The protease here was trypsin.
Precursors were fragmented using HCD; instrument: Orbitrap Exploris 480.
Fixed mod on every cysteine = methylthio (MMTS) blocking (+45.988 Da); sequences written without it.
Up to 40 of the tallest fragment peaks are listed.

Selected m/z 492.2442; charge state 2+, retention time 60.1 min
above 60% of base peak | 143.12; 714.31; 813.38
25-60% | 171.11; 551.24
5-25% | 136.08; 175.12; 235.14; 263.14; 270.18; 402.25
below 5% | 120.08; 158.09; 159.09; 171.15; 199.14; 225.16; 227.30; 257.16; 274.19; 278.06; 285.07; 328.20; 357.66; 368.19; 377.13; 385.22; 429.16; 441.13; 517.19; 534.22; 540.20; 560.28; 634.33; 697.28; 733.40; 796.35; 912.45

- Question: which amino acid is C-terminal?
  R = arginine.

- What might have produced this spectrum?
  AVVYCQVR, 0.99

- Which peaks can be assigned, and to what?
  immonium Y 136.08, a2+ 143.12, y1-NH3+ 158.09, b2+ 171.11, internal VV-CO 171.15, y1+ 175.12, internal VV 199.14, internal VY-CO 235.14, y2-NH3+ 257.16, internal VY 263.14, b3+ 270.18, y2+ 274.19, internal CQ 278.06, y5++ 357.66, internal CQV 377.13, y3-NH3+ 385.22, y3+ 402.25, internal YCQ 441.13, y4-NH3+ 534.22, internal VYCQ 540.20, y4+ 551.24, y5-NH3+ 697.28, y5+ 714.31, y6-NH3+ 796.35, y6+ 813.38, y7+ 912.45

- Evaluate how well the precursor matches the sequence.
  The m/z should be 492.2437 in theory, so the error is +1.0 ppm.

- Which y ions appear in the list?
  y1, y2, y3, y4, y5, y6 and y7.

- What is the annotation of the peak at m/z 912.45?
  Identity of m/z 912.45: y7+ - the last 7 residues (VVYCQVR), charge 1+.